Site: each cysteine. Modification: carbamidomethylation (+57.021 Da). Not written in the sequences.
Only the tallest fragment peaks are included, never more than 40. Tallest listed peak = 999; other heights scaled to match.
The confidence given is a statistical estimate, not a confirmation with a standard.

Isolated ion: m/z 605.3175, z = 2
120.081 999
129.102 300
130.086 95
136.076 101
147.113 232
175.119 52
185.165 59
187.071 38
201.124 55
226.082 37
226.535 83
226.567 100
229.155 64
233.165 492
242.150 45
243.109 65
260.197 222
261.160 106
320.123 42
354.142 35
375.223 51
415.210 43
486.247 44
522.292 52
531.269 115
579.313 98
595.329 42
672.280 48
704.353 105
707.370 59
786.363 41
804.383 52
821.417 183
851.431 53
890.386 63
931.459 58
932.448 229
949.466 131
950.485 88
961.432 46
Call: FLQNQGFDIK
Confidence in the match: 99%
Mods: none | Elemental formula: C56H84N14O16 | Precursor error: +1.2 ppm | Bonds covered: 8 of 9 | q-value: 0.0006 | Protein: Asparagine--tRNA ligase (asnS, A0ABX5QS12) | Residues: 288-297 | Measured neutral mass: 1208.620 Da | Order not shown by the fragments: F1-L2
Ion assignments: 120.08 F immonium | 129.10 y1-H2O | 130.09 y1-NH3 | 147.11 y1 | 233.17 a2 | 242.15 int. LQ | 243.11 int. QN | 260.20 y2 | 261.16 b2 | 320.12 int. GFD | 375.22 y3 | 522.29 y4 | 579.31 y5 | 707.37 y6 | 804.38 y7-NH3 | 821.42 y7 | 931.46 y8-H2O | 932.45 y8-NH3 | 949.47 y8
Probably mixed in: KFLEDAFAGESMAHMK, 3+, precursor 604.62. Ions: 415.21 y3 | 486.25 y4 | 851.43 b7 | 890.39 y8

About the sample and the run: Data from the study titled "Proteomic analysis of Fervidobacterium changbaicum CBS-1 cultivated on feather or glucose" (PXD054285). The sample analysed here came from Fervidobacterium changbaicum. Peptides were generated by digestion with trypsin. MS instrument: Orbitrap Exploris 480.